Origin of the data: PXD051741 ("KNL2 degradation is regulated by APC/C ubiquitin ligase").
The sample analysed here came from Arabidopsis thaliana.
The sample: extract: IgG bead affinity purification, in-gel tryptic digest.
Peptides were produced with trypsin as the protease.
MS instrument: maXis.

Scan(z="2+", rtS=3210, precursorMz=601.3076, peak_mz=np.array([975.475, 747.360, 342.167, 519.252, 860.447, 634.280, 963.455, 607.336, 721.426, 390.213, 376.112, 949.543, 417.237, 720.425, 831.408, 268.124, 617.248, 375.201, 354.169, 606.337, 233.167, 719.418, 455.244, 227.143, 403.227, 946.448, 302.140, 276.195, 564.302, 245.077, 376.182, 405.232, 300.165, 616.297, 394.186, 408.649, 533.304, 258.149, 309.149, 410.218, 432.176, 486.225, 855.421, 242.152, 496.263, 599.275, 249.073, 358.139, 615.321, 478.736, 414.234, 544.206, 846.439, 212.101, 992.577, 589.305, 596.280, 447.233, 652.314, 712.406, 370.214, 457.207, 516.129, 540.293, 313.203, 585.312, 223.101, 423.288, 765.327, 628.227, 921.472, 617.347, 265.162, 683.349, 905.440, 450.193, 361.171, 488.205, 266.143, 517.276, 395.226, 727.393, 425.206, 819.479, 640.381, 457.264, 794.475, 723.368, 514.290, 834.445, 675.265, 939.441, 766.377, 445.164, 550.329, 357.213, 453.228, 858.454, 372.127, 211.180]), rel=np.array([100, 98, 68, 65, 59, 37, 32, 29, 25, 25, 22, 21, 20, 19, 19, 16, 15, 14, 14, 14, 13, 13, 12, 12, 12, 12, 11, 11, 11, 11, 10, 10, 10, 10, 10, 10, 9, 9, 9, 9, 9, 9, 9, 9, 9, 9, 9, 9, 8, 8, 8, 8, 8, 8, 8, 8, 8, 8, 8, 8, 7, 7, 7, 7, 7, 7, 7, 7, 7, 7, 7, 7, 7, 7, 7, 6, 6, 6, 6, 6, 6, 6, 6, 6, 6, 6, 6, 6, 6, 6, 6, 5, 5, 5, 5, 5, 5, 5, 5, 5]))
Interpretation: [Acetyl]-AIDLIDEAGSR, 80%
Peaks accounted for: b2 227.14; b3 342.17; y4 390.21; b4 455.24; y5 519.25; b5-H2O 550.33; y6-NH3 617.25; y6 634.28; b6 683.35; y7 747.36; y8 860.45; y9 975.48